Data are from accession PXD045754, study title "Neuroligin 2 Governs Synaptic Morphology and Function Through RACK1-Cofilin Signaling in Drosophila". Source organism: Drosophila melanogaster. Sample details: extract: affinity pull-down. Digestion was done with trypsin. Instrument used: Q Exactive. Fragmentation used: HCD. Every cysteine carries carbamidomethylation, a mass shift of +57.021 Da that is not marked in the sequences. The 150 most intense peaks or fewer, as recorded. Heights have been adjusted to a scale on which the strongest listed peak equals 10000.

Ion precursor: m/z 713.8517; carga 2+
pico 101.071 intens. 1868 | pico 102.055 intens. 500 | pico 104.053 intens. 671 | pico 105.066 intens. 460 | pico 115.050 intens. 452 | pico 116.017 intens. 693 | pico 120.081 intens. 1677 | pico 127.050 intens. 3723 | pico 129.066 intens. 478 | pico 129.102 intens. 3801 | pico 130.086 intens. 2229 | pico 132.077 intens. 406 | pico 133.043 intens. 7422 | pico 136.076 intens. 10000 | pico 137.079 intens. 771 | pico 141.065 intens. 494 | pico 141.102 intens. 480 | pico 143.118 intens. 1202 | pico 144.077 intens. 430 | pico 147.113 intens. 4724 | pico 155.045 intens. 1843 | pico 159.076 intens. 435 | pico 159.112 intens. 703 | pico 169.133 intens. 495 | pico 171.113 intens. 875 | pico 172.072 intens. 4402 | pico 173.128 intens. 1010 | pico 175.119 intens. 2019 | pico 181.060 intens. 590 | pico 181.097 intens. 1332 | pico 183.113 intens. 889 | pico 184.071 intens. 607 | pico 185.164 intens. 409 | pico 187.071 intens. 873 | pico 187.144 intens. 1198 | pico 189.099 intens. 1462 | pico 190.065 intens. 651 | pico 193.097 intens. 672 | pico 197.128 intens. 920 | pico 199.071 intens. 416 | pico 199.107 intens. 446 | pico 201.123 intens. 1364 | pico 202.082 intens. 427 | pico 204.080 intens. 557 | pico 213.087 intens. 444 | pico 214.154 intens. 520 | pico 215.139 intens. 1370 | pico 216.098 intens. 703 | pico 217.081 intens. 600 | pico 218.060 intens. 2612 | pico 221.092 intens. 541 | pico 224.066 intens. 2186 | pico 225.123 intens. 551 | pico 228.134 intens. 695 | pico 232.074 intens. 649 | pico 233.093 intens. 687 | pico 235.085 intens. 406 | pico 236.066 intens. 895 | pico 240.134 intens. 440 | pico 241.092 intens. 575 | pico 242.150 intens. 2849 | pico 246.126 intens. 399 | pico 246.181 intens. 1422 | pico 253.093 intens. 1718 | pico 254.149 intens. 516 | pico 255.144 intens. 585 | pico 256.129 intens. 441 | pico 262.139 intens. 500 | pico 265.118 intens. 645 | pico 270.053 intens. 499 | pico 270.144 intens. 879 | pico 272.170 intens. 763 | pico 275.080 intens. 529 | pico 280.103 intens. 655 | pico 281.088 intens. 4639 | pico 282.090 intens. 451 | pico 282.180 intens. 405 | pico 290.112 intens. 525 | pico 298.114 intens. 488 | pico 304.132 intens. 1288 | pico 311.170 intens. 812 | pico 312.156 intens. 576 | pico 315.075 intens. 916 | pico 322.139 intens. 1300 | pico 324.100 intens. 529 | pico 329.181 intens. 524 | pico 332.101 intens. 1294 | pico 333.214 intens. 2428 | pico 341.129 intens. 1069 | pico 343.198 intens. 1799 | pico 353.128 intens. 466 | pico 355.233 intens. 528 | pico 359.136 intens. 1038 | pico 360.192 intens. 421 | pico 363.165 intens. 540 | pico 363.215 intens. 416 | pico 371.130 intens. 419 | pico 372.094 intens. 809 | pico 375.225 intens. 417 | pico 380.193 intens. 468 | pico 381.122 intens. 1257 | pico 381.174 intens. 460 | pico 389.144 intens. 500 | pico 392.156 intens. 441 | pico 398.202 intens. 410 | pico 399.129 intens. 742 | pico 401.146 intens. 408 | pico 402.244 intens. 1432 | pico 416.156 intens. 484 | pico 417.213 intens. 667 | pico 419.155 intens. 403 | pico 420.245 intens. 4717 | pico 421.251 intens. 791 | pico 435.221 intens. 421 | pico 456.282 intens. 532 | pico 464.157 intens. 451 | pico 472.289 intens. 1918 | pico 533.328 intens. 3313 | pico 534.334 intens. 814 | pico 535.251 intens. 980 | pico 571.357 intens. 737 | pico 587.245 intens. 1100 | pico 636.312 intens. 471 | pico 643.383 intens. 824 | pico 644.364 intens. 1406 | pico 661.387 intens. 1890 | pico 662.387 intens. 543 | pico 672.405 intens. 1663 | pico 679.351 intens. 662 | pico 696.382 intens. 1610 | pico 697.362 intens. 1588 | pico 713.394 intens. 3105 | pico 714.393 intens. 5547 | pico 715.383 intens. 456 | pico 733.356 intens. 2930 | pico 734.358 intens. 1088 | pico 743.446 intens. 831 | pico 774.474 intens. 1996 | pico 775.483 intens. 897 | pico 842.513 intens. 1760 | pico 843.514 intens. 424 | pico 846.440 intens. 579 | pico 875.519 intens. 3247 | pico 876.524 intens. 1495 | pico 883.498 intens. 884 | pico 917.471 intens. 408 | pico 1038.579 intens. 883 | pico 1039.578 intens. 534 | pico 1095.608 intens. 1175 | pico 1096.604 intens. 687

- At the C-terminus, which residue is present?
  Lysine (K)

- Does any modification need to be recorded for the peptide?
  No reportable modification.

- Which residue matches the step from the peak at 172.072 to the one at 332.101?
  The difference is 160.029, which corresponds to cysteine (C) with carbamidomethylation, residue mass 160.031.

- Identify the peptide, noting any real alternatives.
  1. GNCGYTLQLSSVK 0.99

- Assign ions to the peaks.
  101.071: imm Q; 129.102: y1-H2O; 130.086: y1-NH3; 133.043: imm C(cam); 136.076: imm Y; 137.079: imm Y M+1; 144.077: a2; 147.113: y1; 155.045: b2-NH3; 172.072: b2; 246.181: y2; 304.132: internal GYT-H2O; 311.170: internal QLS-H2O; 315.075: b3-NH3; 322.139: internal GYT; 329.181: internal QLS; 332.101: b3; 333.214: y3; 343.198: internal TLQ; 355.233: internal LQL; 372.094: b4-NH3; 381.122: internal CGY; 420.245: y4; 421.251: y4 M+1; 435.221: internal GYTL; 456.282: internal TLQL; 533.328: y5; 534.334: y5 M+1; 643.383: y6-H2O; 644.364: y6-NH3; 661.387: y6; 662.387: y6 M+1; 774.474: y7; 775.483: y7 M+1; 875.519: y8; 876.524: y8 M+1; 1038.579: y9; 1039.578: y9 M+1; 1095.608: y10; 1096.604: y10 M+1

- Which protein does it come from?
  Apolipophorins (apolpp, Q9V496), residues 86 to 98; it is shared, with other genes numbering 1.